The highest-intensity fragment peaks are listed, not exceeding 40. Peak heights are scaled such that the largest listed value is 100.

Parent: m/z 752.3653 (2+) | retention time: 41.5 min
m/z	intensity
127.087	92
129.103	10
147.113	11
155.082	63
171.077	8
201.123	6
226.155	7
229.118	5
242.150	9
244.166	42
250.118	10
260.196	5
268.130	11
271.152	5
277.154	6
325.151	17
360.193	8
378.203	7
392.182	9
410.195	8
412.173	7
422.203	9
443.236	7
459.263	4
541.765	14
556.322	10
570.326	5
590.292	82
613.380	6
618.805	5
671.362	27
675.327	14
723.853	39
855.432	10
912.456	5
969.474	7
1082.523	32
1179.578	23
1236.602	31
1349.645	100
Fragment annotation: {"y5": 443.236, "y6": 556.322, "y9": 855.432, "y10": 912.456, "y11": 969.474, "y12": 1082.523, "y12 2+": 541.765, "y13": 1179.578, "y13 2+": 590.292, "y14": 1236.602, "y14 2+": 618.805, "y15": 1349.645, "y15 2+": 675.327, "y16 2+": 723.853, "b2": 155.082, "b3": 268.130, "b4": 325.151, "b5": 422.203, "b3-H2O": 250.118, "a2": 127.087, "int. P[Oxidation]G": 171.077}
Interpretation: GPP[Oxidation]GPP[Oxidation]GGP[Oxidation]GELGGPGR, moderate

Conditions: Organisms in this study: Caenorhabditis elegans and Homo sapiens. Protein digestion was performed with trypsin. Acquired on Q Exactive HF with HCD.